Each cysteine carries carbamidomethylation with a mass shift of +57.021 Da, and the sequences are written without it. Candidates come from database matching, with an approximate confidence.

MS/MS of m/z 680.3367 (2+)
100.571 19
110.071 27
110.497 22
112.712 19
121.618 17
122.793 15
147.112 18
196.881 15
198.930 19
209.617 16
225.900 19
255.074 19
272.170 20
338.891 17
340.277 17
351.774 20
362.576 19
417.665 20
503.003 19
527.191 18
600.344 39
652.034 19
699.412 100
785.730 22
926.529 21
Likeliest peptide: ASDCNIVVTQPR
Match probability: 0.90
Mass error: -1.8 ppm
Bonds covered: 4 of 11
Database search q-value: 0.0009
Protein: RNA helicase (DHX9, A0A671U4Q9)
Protein positions: 471-482
Order taken from the database: A1-C4, N5-I6, V8-Q10, P11-R12
Marked peaks: 272.170 y2 | 600.344 y5 | 699.412 y6 | 926.529 y8

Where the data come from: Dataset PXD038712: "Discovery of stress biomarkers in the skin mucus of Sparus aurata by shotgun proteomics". Organism: Sparus aurata. The sample: material: skin mucus; treatment: hypoxia. The proteins underwent trypsin digestion. The data come from Q Exactive.